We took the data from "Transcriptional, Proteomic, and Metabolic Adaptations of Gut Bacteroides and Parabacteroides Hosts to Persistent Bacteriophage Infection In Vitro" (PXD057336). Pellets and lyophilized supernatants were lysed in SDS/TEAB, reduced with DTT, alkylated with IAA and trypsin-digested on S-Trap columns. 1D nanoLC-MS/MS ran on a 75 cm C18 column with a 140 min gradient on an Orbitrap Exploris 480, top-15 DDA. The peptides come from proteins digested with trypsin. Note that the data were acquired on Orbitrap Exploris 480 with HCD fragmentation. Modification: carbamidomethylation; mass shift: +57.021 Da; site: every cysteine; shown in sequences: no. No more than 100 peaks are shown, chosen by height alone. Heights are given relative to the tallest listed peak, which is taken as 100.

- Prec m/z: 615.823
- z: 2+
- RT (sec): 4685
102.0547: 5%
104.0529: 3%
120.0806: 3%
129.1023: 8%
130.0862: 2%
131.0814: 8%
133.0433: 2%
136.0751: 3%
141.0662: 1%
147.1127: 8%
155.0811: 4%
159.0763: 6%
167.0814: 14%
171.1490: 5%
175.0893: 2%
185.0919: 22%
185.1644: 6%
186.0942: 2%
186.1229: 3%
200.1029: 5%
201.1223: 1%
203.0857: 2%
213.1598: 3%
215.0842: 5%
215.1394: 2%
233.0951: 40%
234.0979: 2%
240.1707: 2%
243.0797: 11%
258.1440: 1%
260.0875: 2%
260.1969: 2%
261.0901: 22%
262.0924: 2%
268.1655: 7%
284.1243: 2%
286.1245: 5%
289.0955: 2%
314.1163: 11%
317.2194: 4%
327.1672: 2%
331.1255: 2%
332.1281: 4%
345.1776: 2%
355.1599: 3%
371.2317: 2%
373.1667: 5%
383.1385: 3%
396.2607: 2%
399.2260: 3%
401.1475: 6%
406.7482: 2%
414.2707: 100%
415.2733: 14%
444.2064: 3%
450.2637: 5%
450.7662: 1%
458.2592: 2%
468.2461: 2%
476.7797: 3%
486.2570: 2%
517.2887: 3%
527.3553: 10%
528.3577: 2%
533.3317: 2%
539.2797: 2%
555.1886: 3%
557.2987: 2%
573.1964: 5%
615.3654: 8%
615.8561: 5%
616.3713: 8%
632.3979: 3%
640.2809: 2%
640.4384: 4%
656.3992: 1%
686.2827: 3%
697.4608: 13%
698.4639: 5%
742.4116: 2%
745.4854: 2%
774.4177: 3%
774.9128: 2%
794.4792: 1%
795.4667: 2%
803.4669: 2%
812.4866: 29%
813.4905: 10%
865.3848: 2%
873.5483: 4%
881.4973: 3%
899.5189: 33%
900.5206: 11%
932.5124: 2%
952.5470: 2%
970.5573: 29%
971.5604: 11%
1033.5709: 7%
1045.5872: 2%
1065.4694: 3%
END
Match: EMASN(+0.98)GLIPGIK, very strong, 99%
Modifications: deamidation on N5; Elemental formula: C53H91N13O18S; Calculated monoisotopic mass: 1229.6326 Da; From protein: Small ribosomal subunit protein uS14 (rpsN, A0A6N2REK5); Protein positions: 84-95; Protein's organism: Bacteroides intestinalis; Measured neutral mass: 1229.631 Da; Order not shown by the fragments: E1-M2
Ion assignments: 102.0547 is a1, 104.0529 is immonium M, 129.1023 is y1-H2O, 130.0862 is y1-NH3, 131.0814 is int AS-CO, 141.0662 is int AS-H2O, 147.1127 is y1, 155.0811 is int PG, 159.0763 is int AS, 175.0893 is int MA-CO, 203.0857 is int MA, 233.0951 is a2, 234.0979 is a2 isotope, 243.0797 is b2-H2O, 260.0875 is int SN(+0.98)G, 260.1969 is y2, 261.0901 is b2, 262.0924 is b2 isotope, 268.1655 is int IPG, 314.1163 is b3-H2O, 317.2194 is y3, 331.1255 is int ASN(+0.98)G, 332.1281 is b3, 396.2607 is y4-H2O, 399.2260 is int N(+0.98)GLI, 401.1475 is b4-H2O, 406.7482 is y8++, 414.2707 is y4, 415.2733 is y4 isotope, 450.2637 is y9++, 450.7662 is y9++ isotope, 476.7797 is y10-H2O++, 527.3553 is y5, 528.3577 is y5 isotope, 573.1964 is b6-H2O, 640.4384 is y6, 686.2827 is b7-H2O, 697.4608 is y7, 698.4639 is y7 isotope, 795.4667 is y8-NH3, 812.4866 is y8, 813.4905 is y8 isotope, 899.5189 is y9, 900.5206 is y9 isotope, 952.5470 is y10-H2O, 970.5573 is y10, 971.5604 is y10 isotope